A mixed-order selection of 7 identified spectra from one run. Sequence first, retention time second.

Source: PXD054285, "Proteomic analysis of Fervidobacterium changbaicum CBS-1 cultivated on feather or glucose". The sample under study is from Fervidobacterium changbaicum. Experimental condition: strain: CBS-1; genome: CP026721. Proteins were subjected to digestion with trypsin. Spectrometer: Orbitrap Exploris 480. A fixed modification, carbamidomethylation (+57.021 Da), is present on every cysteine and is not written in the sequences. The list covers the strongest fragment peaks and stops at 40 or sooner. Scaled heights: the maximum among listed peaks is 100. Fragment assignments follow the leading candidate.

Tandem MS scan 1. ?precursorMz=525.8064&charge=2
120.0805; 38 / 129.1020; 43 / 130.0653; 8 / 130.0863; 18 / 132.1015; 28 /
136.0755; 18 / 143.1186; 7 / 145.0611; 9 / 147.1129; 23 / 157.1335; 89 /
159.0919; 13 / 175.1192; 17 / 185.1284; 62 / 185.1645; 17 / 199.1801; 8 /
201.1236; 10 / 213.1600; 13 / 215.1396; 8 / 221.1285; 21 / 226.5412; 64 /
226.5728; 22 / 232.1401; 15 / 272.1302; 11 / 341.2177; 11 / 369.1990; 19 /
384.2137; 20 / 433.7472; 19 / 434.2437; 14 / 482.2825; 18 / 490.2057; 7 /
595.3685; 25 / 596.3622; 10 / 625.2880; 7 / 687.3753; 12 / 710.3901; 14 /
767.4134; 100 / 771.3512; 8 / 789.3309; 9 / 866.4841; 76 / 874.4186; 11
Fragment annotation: 175.1192 = y1 +R, 232.1401 = y2 +G, 369.1990 = y3 +H, 482.2825 = y4 +L, 595.3685 = y5 +L, 710.3901 = y6 +D, 767.4134 = y7 +G, 384.2137 = y7++, 866.4841 = y8 +V, 433.7472 = y8++, 185.1284 = b2 +AL, 341.2177 = b4 +VG, 157.1335 = a2, 185.1645 = LV-CO internal, 213.1600 = LV internal
Proposed peptides:
- ALVGDLLHGR	0.99
RT: 68.2 min

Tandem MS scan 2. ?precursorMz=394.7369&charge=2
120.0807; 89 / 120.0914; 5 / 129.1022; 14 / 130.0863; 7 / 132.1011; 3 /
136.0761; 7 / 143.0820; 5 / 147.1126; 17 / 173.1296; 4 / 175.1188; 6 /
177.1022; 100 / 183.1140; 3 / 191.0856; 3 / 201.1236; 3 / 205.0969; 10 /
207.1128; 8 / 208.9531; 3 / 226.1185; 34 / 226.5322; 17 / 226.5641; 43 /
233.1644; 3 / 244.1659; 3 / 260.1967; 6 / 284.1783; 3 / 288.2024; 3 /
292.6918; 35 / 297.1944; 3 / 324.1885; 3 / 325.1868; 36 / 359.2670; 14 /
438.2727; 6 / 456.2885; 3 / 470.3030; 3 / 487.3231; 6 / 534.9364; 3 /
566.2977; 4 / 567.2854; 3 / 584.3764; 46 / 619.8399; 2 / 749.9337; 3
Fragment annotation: 147.1126 = y1 +K, 260.1967 = y2 +L, 359.2670 = y3 +V, 487.3231 = y4 +Q, 244.1659 = y4++, 584.3764 = y5 +P, 292.6918 = y5++, 205.0969 = b2 +GF, 129.1022 = y1-H2O, 130.0863 = y1-NH3, 284.1783 = y5-NH3++, 177.1022 = a2, 226.1185 = PQ internal, 325.1868 = PQV internal, 438.2727 = PQVL internal, 120.0807 = imm. F
Proposed peptides:
- GFPQVLK	0.98
RT: 52.4 min

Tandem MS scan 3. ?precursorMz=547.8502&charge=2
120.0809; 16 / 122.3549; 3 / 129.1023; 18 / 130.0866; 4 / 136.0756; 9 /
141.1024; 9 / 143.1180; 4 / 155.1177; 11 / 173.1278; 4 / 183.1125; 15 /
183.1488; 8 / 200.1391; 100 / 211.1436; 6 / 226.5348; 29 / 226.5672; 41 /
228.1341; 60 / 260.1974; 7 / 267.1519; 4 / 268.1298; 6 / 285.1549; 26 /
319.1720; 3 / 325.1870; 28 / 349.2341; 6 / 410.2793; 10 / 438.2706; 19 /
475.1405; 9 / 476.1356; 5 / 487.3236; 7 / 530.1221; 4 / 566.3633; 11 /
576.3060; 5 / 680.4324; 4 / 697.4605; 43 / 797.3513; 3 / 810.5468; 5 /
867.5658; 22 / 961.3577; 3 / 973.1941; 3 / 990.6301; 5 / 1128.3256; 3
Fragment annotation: 260.1974 = y2 +KL, 487.3236 = y4 +NL, 697.4605 = y6 +PL, 349.2341 = y6++, 810.5468 = y7 +I, 867.5658 = y8 +G, 228.1341 = b2 +NI, 285.1549 = b3 +G, 680.4324 = y6-NH3, 268.1298 = b3-NH3, 200.1391 = a2, 183.1488 = IP-CO internal, 211.1436 = IP internal, 325.1870 = PLN internal, 438.2706 = IPLN internal, 566.3633 = PLNLK internal
Proposed peptides:
- NIGIPLNLKL	0.99
RT: 90.8 min

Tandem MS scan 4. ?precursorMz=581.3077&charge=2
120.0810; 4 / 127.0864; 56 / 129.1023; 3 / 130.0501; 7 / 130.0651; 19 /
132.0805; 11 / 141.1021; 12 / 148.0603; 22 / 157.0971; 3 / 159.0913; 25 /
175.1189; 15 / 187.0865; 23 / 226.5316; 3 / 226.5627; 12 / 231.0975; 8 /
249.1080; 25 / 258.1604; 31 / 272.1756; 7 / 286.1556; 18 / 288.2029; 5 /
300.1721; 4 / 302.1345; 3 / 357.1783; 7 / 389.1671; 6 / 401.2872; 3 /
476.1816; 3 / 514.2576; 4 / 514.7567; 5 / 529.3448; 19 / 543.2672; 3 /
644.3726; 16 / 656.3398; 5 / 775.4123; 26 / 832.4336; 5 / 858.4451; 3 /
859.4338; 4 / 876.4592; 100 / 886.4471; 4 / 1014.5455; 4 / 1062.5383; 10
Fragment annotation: 175.1189 = y1 +R, 288.2029 = y2 +L, 401.2872 = y3 +I, 529.3448 = y4 +Q, 644.3726 = y5 +D, 775.4123 = y6 +M, 876.4592 = y7 +T, 1062.5383 = y8 +W, 286.1556 = b2 +VW, 858.4451 = y7-H2O, 859.4338 = y7-NH3, 258.1604 = a2, 357.1783 = DQI internal, 476.1816 = TMDQ internal, 159.0913 = imm. W
Proposed peptides:
- VWTMDQILR	0.99
RT: 81.9 min

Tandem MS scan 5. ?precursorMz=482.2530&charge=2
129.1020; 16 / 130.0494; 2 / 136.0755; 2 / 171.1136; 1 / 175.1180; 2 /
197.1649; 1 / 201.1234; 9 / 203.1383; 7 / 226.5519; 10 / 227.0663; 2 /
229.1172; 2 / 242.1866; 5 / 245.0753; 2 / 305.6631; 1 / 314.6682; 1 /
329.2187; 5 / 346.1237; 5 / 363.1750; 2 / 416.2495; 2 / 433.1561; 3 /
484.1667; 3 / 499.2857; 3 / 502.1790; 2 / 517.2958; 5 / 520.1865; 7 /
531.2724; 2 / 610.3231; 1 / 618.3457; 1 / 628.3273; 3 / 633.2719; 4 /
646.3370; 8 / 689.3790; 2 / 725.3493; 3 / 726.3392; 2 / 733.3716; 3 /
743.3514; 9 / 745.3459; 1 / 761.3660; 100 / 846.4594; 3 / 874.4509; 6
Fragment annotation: 203.1383 = y2 +IA, 242.1866 = b2 +KL, 329.2187 = b3 +S, 416.2495 = b4 +S, 517.2958 = b5 +T, 646.3370 = b6 +E, 761.3660 = b7 +D, 874.4509 = b8 +I, 499.2857 = b5-H2O, 628.3273 = b6-H2O, 314.6682 = b6-H2O++, 743.3514 = b7-H2O, 618.3457 = a6, 733.3716 = a7, 846.4594 = a8, 201.1234 = LS internal, 227.0663 = ED-H2O internal, 229.1172 = DI internal, 245.0753 = ED internal, 346.1237 = TED internal, 433.1561 = STED internal
Proposed peptides:
- KLSSTEDIA	0.99
RT: 24.5 min

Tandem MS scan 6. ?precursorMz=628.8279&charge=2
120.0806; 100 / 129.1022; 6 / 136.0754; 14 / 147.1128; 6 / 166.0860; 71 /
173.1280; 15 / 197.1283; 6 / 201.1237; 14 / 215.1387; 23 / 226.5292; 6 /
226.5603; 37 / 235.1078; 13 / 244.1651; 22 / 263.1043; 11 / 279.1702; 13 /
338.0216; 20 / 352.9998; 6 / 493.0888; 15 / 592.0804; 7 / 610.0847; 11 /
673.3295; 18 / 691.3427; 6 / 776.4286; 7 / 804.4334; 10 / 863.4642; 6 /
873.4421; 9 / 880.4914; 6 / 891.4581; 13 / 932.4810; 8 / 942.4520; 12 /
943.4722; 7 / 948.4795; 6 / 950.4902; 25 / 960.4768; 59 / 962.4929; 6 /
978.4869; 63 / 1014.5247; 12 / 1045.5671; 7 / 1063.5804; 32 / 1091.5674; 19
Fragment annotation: 166.0860 = y1 +F, 279.1702 = y2 +L, 1014.5247 = y8, 691.3427 = b5, 804.4334 = b6 +L, 891.4581 = b7 +S, 978.4869 = b8 +S, 1091.5674 = b9 +L, 673.3295 = b5-H2O, 873.4421 = b7-H2O, 960.4768 = b8-H2O, 215.1387 = a2, 776.4286 = a6, 863.4642 = a7, 950.4902 = a8, 1063.5804 = a9, 173.1280 = LS-CO internal, 201.1237 = LS internal, 120.0806 = imm. F, 136.0754 = imm. Y
Proposed peptides:
- EIYRELSSLF	0.99
RT: 91.9 min

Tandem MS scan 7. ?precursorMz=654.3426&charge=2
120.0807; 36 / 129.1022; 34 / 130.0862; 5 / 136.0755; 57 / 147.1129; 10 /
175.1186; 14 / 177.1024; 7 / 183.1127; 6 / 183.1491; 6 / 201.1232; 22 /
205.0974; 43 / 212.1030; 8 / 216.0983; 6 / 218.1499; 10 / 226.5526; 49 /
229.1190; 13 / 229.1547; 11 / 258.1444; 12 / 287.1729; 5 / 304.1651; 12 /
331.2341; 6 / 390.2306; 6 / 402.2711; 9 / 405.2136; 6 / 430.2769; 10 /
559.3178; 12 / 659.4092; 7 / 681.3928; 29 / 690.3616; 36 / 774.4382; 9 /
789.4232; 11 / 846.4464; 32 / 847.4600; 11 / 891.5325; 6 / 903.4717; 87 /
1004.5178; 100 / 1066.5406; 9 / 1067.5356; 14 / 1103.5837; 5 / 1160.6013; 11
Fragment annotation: 175.1186 = y1 +R, 430.2769 = y4 +AAL, 559.3178 = y5 +E, 690.3616 = y6 +M, 789.4232 = y7 +V, 846.4464 = y8 +G, 903.4717 = y9 +G, 1004.5178 = y10 +T, 1103.5837 = y11 +V, 1160.6013 = y12 +G, 205.0974 = b2 +FG, 304.1651 = b3 +V, 405.2136 = b4 +T, 177.1024 = a2, 183.1127 = VT-H2O internal, 201.1232 = VT internal, 216.0983 = TGG internal, 258.1444 = GVT internal, 120.0807 = imm. F
Proposed peptides:
- FGVTGGVMEAALR	0.99
RT: 72.8 min